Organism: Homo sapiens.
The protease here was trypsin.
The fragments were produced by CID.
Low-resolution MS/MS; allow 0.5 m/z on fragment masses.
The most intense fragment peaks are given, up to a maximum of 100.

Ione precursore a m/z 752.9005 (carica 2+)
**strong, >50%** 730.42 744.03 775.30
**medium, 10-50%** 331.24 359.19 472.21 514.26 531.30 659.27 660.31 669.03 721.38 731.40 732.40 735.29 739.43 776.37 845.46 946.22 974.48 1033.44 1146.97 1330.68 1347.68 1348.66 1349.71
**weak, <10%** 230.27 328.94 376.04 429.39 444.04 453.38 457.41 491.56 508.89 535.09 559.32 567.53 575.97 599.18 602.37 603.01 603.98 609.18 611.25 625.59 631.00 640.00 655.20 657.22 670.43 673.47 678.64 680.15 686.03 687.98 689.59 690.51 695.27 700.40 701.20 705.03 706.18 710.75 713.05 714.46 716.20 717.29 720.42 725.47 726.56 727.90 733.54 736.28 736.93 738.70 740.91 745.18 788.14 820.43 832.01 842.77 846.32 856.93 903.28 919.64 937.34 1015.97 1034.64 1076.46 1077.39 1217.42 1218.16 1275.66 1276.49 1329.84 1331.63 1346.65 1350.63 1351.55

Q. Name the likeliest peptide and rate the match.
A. [TMT6plex]-ELSTDAQWGIR
P(correct): 99%

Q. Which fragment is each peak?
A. 331.24 -> a1 | 359.19 -> b1 | 472.21 -> b2 | 514.26 -> y4-NH3 | 531.30 -> y4 or a3 | 559.32 -> b3 | 659.27 -> y5 | 660.31 -> b4 | 730.42 -> y6 | 731.40 -> y6 isotope | 744.03 -> precursor-H2O^2+ | 775.30 -> b5 | 776.37 -> b5 isotope | 845.46 -> y7 | 974.48 -> b7 | 1033.44 -> y9 | 1330.68 -> b10 | 1331.63 -> b10 isotope

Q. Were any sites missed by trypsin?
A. None were missed.